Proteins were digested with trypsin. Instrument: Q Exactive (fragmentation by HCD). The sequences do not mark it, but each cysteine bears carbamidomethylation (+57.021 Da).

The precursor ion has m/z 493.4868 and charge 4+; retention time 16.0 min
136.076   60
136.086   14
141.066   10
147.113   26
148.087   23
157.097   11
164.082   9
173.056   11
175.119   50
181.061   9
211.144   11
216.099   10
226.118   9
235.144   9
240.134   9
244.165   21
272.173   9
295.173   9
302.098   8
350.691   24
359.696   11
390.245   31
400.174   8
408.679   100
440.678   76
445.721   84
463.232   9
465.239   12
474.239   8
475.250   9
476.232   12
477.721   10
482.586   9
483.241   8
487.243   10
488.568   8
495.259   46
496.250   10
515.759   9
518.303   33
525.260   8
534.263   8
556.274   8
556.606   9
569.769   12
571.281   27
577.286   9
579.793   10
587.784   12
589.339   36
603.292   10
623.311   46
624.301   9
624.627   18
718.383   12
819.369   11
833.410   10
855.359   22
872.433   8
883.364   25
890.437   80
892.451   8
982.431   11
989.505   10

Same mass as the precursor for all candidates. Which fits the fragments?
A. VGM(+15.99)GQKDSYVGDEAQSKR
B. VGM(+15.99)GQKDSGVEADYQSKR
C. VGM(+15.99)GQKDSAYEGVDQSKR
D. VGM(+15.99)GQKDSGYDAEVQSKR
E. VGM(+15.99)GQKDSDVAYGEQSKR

VGM(+15.99)GQKDSYVGDEAQSKR, candidate A.

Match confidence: 99%
Fragment annotation: imm(Y) 136.076, b2+ 157.097, internal-GD 173.056, y1+ 175.119, internal-QS 216.099, y6+++ 240.134, y5++ 295.173, internal-GDE 302.098, y6-H2O++ 350.691, y6++ 359.696, y3+ 390.245, y8++ 445.721, y9++ 495.259, y4+ 518.303, y15+++ 556.606, b11++ 569.769, y5+ 589.339, y17+++ 624.627, y6+ 718.383, b8+ 819.369, y7+ 833.410, y8-H2O+ 872.433, y8+ 890.437, b9+ 982.431, y9+ 989.505